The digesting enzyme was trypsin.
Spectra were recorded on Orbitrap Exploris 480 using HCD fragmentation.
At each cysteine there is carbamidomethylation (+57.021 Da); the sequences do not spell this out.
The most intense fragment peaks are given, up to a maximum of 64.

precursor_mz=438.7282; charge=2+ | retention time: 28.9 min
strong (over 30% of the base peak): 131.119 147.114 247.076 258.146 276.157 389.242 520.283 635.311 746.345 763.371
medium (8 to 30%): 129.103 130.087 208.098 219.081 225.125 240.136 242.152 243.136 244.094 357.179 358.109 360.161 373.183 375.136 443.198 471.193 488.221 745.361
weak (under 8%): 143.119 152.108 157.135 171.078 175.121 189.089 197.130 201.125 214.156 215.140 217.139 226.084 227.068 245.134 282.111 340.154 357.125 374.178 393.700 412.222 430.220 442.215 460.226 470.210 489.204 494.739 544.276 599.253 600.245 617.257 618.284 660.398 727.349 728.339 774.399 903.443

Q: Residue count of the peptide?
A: Residues: 7.

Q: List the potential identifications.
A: {"LQDMLEK": "99%"}

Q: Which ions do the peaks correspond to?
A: 147.114 = y1+, 276.157 = y2+, 389.242 = y3+, 520.283 = y4+, 635.311 = y5+, 763.371 = y6+, 242.152 = b2+, 357.179 = b3+, 488.221 = b4+, 129.103 = y1-H2O+, 130.087 = y1-NH3+, 258.146 = y2-H2O+, 618.284 = y5-NH3+, 745.361 = y6-H2O+, 746.345 = y6-NH3+, 373.183 = y6-H2O++, 225.125 = b2-NH3+, 340.154 = b3-NH3+, 470.210 = b4-H2O+, 471.193 = b4-NH3+, 214.156 = a2+, 460.226 = a4+, 430.220 = precursor-NH3++, 215.140 = int LE-CO, 217.139 = int ML-CO, 219.081 = int DM-CO, 243.136 = int LE, 244.094 = int QD, 245.134 = int ML, 247.076 = int DM, 360.161 = int DML, 374.178 = int MLE, 375.136 = int QDM, 489.204 = int DMLE

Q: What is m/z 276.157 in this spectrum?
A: The signal at m/z 276.157 is annotated y2+: the last 2 residues (EK), charge 1+.

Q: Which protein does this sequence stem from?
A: E3 ubiquitin-protein ligase (LOC113498820, A0A7E5W2M6), residues 1427 to 1433.

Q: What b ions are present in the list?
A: b2, b3 and b4.